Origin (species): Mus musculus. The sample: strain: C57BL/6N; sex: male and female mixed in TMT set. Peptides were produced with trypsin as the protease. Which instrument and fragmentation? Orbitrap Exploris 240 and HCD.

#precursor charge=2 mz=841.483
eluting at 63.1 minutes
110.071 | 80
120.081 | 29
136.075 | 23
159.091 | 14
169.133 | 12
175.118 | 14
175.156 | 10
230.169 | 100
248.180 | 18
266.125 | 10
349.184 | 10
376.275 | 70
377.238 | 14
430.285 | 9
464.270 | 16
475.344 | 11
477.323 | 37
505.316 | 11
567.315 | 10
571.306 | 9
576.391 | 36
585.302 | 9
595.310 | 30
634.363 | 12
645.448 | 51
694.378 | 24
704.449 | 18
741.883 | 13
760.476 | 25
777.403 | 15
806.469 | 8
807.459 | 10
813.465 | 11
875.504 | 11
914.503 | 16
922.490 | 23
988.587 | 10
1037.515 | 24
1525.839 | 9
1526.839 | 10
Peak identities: 120.081 = imm. F; 230.169 = intact tag; 376.275 = y1; 377.238 = b1; 464.270 = b2; 475.344 = y2; 567.315 = a3; 595.310 = b3; 645.448 = y4; 694.378 = b4; 760.476 = y5; 807.459 = b5; 875.504 = y6; 922.490 = b6; 988.587 = y7; 1037.515 = b7
Proposed sequence: [+229.1629]-FSMVIDN[+0.9840]GIVK[+229.1629]
How sure: 99%
Formula: C71[13C]8H130N14[15N]2O21S
Calculated mass: 1680.9526 Da
Backbone bonds with an ion: 9 of 10
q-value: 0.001
Protein match: Peroxiredoxin-5, mitochondrial (Prdx5, P99029)
Residues: 177-187
Measured neutral mass: 1680.951 Da
Residues the ladder does not order: G8-I9